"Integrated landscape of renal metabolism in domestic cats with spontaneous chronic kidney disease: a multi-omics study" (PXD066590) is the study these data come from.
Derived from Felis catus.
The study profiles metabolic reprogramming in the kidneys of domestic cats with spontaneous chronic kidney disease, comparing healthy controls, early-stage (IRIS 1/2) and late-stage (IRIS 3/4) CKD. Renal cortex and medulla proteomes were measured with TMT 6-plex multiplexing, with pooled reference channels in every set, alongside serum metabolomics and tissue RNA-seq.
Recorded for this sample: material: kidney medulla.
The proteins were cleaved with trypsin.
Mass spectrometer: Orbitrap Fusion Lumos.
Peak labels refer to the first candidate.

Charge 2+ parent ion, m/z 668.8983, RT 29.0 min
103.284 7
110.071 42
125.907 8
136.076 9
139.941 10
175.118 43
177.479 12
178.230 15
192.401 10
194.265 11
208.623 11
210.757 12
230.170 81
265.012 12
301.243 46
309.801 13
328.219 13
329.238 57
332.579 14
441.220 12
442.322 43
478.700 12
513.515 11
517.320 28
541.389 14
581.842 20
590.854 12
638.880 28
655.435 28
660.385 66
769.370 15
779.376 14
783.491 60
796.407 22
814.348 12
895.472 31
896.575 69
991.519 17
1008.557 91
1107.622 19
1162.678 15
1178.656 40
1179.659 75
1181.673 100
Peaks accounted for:
  175.118 y1 +R
  441.220 y3 +HE
  796.407 y6 +NQL
  895.472 y7 +V
  1008.557 y8 +L
  329.238 b1 +[TMT6plex]-V
  442.322 b2 +L
  541.389 b3 +V
  655.435 b4 +N
  783.491 b5 +Q
  896.575 b6 +L
  517.320 b7^2 +H
  1162.678 b8 +E
  581.842 b8^2
  779.376 y6-17
  301.243 a1
  660.385 prec-17^2
  110.071 imm H
  230.170 intact tag
Candidate: [TMT6plex]-VLVNQLHER
Conf.: 99%
Modifications: a TMT 6/10/11-plex tag on the N-terminus; Formula: C56[13C]4H102N17[15N]O16; Precursor error: -0.4 ppm; Bonds covered: 8 of 8; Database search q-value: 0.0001; Protein match: methylcrotonoyl-CoA carboxylase (MCCC2, A0ABI8ABF5); Protein positions: 51-59; Precursor neutral mass: 1335.782 Da